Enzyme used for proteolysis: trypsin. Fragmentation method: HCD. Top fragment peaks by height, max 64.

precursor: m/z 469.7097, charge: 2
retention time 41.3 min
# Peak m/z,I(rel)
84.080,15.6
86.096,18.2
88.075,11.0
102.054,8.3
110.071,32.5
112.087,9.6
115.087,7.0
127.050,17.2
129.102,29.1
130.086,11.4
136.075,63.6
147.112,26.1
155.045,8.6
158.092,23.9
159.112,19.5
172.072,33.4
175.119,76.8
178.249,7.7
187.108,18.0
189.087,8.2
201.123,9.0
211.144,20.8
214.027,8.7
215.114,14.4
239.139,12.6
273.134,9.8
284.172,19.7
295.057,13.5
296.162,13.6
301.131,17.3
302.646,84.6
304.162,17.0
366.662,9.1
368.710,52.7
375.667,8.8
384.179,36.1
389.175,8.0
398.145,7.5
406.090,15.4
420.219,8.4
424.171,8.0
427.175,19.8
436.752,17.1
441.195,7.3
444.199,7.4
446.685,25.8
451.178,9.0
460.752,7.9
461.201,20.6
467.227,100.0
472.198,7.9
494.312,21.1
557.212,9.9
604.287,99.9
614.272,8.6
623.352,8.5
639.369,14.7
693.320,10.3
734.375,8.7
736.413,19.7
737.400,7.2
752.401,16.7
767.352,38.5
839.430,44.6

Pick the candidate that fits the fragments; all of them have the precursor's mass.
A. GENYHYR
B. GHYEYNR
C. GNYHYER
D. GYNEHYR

GNYHYER, labeled C.

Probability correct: 99%
Identified fragments: 102.054 = immonium E, 110.071 = immonium H, 112.087 = immonium R-NH3, 136.075 = immonium Y, 155.045 = b2-NH3, 158.092 = y1-NH3, 172.072 = b2, 175.119 = y1, 273.134 = int(YH-CO), 301.131 = int(YH), 302.646 = y4^2+, 304.162 = y2, 375.667 = y5-NH3^2+, 384.179 = y5^2+, 441.195 = y6^2+, 444.199 = a4, 461.201 = prec-NH3^2+, 467.227 = y3, 472.198 = b4, 604.287 = y4, 767.352 = y5